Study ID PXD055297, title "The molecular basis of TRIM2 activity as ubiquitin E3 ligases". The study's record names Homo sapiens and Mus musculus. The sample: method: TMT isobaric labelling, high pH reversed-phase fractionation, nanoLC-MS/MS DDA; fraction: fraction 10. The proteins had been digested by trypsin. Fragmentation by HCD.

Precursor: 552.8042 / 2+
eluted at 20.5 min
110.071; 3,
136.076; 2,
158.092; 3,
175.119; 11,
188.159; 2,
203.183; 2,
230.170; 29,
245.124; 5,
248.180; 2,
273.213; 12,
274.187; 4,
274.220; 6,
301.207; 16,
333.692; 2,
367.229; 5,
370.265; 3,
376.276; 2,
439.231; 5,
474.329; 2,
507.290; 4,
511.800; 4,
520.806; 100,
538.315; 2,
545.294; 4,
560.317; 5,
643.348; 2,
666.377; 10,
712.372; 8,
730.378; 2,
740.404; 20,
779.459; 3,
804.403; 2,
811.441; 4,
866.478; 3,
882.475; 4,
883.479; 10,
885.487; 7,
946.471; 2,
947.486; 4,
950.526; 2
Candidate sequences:
  (tmt)-APM(ox)GAGISR (prob. 99%)
PTMs: a TMT 6/10/11-plex tag on the N-terminus and oxidation on M3
Backbone bonds with an ion: 4 of 8
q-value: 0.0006
Residues the ladder does not order: P2-M3, G4-G6, I7-S8
Marked peaks:
ion	m/z
y1-NH3	158.092
y1	175.119
cleaved tag	230.170
y2-NH3	245.124
a1	273.213
b1	301.207
a2	370.265
parent-CH4SO 2+	520.806
b4-CH4SO	538.315
b3	545.294
y6	560.317
y7-CH4SO	643.348
b6-CH4SO	666.377
b6-H2O	712.372
b6	730.378
y8-CH4SO	740.404
b7-CH4SO	779.459
y8	804.403